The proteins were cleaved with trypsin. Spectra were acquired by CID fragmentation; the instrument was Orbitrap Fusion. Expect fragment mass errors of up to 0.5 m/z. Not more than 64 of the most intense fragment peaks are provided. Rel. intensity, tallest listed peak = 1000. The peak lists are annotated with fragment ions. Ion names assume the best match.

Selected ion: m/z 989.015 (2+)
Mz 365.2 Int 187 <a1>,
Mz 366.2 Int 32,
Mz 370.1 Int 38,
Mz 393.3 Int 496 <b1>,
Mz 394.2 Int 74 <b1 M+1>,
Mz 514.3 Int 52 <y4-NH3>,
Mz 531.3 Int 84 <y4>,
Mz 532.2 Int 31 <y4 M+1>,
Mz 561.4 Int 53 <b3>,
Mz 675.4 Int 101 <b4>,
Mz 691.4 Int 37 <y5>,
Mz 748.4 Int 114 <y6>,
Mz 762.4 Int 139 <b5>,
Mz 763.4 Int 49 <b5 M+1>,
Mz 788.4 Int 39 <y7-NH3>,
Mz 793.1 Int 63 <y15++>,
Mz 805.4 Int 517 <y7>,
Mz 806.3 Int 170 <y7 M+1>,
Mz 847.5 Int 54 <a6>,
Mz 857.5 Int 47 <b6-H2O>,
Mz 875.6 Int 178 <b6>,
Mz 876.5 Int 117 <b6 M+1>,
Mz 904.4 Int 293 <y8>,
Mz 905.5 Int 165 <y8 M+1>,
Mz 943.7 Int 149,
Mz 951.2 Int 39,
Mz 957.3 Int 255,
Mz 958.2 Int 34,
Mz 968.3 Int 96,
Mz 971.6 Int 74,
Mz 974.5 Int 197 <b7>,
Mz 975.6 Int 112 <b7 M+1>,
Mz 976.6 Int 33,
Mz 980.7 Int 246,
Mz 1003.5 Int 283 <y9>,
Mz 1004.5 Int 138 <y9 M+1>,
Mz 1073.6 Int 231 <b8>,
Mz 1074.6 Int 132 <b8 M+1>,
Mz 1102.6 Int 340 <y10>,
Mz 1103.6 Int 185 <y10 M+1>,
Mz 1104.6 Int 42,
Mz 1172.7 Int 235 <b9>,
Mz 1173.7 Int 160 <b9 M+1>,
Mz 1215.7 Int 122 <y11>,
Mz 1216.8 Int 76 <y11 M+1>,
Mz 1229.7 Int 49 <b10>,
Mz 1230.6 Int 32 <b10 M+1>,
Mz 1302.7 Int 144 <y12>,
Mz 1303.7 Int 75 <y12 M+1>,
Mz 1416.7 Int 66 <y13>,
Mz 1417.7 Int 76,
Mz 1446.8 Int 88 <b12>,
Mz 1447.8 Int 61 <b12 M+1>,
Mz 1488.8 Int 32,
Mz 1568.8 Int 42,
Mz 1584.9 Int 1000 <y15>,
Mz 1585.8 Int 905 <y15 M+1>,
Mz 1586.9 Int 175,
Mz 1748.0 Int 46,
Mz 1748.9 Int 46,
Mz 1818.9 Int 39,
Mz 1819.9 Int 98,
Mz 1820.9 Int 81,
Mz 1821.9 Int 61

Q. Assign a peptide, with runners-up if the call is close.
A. [+229.1629]-YPANSIVVVGGC[+57.0215]PVC[+57.0215]R (confidence 99%)

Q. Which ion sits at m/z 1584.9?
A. What appears at m/z 1584.9 is y15, namely the last 15 residues (PANSIVVVGGCPVCR), charge 1+.

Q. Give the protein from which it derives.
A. Membrane protein BRI3 (BRI3, O95415), residues 67 to 82.

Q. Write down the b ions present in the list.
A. b1, b3, b4, b5, b6, b7, b8, b9, b10 and b12.

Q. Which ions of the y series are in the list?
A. y4, y5, y6, y7, y8, y9, y10, y11, y12, y13 and y15.